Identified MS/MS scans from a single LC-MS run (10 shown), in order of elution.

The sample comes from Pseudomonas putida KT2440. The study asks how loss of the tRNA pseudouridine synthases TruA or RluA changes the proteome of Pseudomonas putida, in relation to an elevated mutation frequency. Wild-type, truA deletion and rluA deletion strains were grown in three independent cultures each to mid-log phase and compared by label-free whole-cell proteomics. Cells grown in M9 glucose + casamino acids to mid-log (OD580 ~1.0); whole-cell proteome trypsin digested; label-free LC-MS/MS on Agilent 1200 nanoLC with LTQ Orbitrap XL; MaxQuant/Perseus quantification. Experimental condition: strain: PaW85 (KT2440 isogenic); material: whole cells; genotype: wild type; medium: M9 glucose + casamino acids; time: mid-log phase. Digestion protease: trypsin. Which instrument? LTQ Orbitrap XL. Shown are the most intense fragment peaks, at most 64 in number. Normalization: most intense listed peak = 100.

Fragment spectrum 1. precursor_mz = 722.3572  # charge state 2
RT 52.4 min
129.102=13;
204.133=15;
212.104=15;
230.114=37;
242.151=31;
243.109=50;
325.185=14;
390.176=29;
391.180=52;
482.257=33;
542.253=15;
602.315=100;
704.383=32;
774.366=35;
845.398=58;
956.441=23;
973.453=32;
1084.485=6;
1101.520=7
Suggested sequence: AASLQQAGDPETAGK
Conf.: 99%
Explained intensity: 67%
From protein: Response regulator/TPR domain protein (PP_0768, Q88PT0)
Residues: 357-371
Order not fixed by the main ion series: A1-S3, G8-D9, P10-A13, G14-K15
Fragment matches:
602.315,y6
845.398,y9
230.114,b3
774.366,y8
973.453,y10
242.151,int(LQ)
956.441,y10-NH3
212.104,b3-H2O
204.133,y2
542.253,y11-H2O²⁺
325.185,b4-H2O
129.102,y1-H2O
1101.520,y11
1084.485,y11-NH3

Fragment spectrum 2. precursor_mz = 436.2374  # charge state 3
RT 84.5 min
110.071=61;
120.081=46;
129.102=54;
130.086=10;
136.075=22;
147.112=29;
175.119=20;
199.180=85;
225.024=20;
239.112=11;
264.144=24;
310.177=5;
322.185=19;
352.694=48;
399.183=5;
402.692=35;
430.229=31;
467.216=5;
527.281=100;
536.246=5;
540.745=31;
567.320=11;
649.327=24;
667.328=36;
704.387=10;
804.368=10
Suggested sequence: THEVSLLPPEGK
Conf.: 99%
Explained intensity: 52%
From protein: Uncharacterized protein (PP_3611, Q88GV6)
Residues: 144-155
Order not fixed by the main ion series: T1-H2, E3-V4, S5-L6, P9-G11
Fragment matches:
527.281,y5
110.071,H immonium
129.102,y1-H2O
667.328,b6
430.229,y4
147.112,y1
264.144,y5²⁺
649.327,b6-H2O
239.112,b2
130.086,y1-NH3
536.246,b5-H2O
467.216,b4

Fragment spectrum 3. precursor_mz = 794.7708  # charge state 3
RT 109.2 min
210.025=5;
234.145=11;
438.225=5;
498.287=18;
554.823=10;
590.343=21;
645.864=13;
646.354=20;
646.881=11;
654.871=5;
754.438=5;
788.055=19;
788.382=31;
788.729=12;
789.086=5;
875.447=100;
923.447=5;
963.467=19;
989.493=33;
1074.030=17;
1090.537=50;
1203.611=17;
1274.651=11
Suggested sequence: RTPLKANVDLALTNPETSSVQK
Conf.: 90%
Explained intensity: 65%
From protein: Acetyl-coenzyme A synthetase 1 (acsA1, Q88EH6)
Residues: 195-216
Order not fixed by the main ion series: R1-D9, P15-K22
Fragment matches:
875.447,y8
1090.537,y10
989.493,y9
590.343,b11²⁺
498.287,b9²⁺
1203.611,y11
646.881,b12²⁺
1274.651,y12
554.823,b10²⁺
438.225,y8²⁺
789.086,prec-NH3³⁺
754.438,b14²⁺

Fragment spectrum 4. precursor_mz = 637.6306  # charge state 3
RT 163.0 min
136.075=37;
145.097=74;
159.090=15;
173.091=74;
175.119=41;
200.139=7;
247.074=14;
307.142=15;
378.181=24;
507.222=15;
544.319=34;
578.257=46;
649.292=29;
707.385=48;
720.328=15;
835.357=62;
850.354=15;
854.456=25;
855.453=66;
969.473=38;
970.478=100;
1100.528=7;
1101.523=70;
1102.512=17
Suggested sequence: LGSDYQGELLDAAAEAC[Carbamidomethyl]K
Conf.: 90%
Explained intensity: 29%
From protein: Amino-acid acetyltransferase (argA, P0A0Z9)
Residues: 232-249
Order not fixed by the main ion series: L1-E8, C17-K18
Fragment matches:
835.357,y8
578.257,y5
136.075,Y immonium
649.292,y6
378.181,y3
720.328,y7
507.222,y4
307.142,y2
850.354,b8

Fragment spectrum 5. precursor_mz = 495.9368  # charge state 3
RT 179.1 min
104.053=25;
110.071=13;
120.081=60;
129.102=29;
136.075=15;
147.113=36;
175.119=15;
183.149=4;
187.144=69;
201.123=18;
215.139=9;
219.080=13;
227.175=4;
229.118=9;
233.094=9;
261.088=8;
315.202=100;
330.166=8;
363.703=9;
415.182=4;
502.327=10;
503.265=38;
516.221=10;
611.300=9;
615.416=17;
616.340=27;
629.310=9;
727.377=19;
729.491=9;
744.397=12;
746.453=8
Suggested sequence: TLDIDAIQLGMPAK
Conf.: 99%
Explained intensity: 67%
From protein: 2-oxoadipate dioxygenase/decarboxylase (hglS, Q88CC1)
Residues: 231-244
Order not fixed by the main ion series: T1-L2, I4-A6, G10-M11, P12-A13
Fragment matches:
315.202,y3
187.144,a2
503.265,y5
147.113,y1
129.102,y1-H2O
616.340,y6
104.053,M immonium
727.377,y7-NH3
201.123,y2-NH3
744.397,y7
611.300,b6-H2O
215.139,b2
229.118,int(LD)
629.310,b6
330.166,b3
415.182,int(DIDA)

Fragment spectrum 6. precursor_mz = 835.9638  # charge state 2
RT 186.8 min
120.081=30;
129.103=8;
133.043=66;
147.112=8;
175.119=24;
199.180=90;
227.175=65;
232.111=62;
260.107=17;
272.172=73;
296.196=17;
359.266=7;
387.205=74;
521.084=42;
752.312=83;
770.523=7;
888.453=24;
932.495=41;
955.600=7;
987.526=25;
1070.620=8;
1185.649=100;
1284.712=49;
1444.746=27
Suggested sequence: ILC[Carbamidomethyl]VDDNAANLLLVK
Conf.: 99%
Explained intensity: 62%
From protein: histidine kinase (gacS, Q88MC3)
Residues: 670-684
Order not fixed by the main ion series: N7-A8, A9-L12, L13-V14
Fragment matches:
1185.649,y11
199.180,a2
387.205,b3
133.043,C(cam) immonium
227.175,b2
232.111,int(C[Carbamidomethyl]V-CO)
1284.712,y12
1444.746,y13
260.107,int(C[Carbamidomethyl]V)
1070.620,y10
129.103,y1-H2O
147.112,y1
770.523,y7
359.266,y3
955.600,y9

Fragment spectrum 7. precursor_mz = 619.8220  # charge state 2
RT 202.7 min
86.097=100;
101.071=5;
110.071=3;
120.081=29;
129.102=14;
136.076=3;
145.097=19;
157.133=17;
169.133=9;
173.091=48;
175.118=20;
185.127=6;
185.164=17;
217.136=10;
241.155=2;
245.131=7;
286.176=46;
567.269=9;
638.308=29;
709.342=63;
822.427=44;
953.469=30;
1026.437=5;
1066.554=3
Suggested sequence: TALMLAAMFNR
Conf.: 99%
Explained intensity: 89%
From protein: Uncharacterized protein (PP_1834, Q88LU3)
Residues: 119-129
Order not fixed by the main ion series: T1-A2, M8-N10
Fragment matches:
86.097,L/I immonium
709.342,y6
173.091,b2
286.176,b3
822.427,y7
953.469,y8
638.308,y5
120.081,F immonium
175.118,y1
145.097,a2
157.133,int(AL-CO)
217.136,int(LM-CO)
567.269,y4
245.131,int(LM)
185.127,int(AL)
1066.554,y9

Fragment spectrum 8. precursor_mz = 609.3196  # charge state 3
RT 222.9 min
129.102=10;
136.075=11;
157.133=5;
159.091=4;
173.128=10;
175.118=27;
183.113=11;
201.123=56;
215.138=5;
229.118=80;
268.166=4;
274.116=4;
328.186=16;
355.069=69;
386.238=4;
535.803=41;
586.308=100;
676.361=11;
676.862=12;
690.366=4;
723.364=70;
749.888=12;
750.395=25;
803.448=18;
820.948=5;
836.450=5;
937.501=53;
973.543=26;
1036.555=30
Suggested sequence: IDVFDSLVTLHPWQR
Conf.: 90%
Explained intensity: 66%
From protein: YhdP central domain-containing protein (PP_0938, Q88PB2)
Residues: 161-175
Order not fixed by the main ion series: I1-D2, D5-L7, P12-Q14
Fragment matches:
586.308,y4
229.118,b2
723.364,y5
201.123,a2
937.501,y7
1036.555,y8
175.118,y1
328.186,b3
676.862,y11²⁺ 13C
749.888,y12²⁺
676.361,y11²⁺
836.450,y6
215.138,int(TL)
159.091,W immonium

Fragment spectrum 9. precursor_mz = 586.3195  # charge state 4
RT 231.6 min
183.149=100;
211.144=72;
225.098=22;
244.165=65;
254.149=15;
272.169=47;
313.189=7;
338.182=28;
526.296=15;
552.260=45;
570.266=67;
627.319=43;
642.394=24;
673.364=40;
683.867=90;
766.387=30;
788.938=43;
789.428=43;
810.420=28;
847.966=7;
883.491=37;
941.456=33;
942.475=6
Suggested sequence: SHLMTPVPIIAQIMHAEGIGAR
Conf.: 90%
Explained intensity: 72%
From protein: DNA-binding transcriptional repressor (csiR, Q88IU1)
Residues: 210-231
Order not fixed by the main ion series: S1-H2, M4-T5, P6-V7, P8-I9, A11-I13, A16-R22
Fragment matches:
183.149,int(PI-CO)
683.867,y13²⁺
211.144,int(PI)
570.266,b5
552.260,b5-H2O
627.319,y12²⁺
788.938,y15²⁺
673.364,y7
941.456,y9
766.387,b7
338.182,b3
810.420,y8
225.098,b2
526.296,y15³⁺

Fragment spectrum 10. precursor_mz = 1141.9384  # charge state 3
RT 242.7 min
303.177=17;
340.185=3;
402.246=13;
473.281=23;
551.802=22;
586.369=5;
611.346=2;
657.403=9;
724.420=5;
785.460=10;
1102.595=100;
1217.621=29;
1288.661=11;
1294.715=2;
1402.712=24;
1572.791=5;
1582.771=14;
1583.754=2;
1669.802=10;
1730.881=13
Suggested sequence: SLAPELLTEINLGGTAIGTGINADPGYQALAVQR
Conf.: 90%
Explained intensity: 92%
From protein: Aspartate ammonia-lyase (aspA, Q88C45)
Residues: 225-258
Order not fixed by the main ion series: S1-L6, T8-L12, G13-I17, G18-T19, G20-I21, P25-Y27, Q33-R34
Fragment matches:
1102.595,y10
1217.621,y11
1402.712,y13
473.281,y4
551.802,y10²⁺
303.177,y2
402.246,y3
1730.881,y17
1288.661,y12
785.460,y7
657.403,y6
1572.791,y15
586.369,y5
724.420,b7
340.185,int(PEL)
1294.715,b12
611.346,b6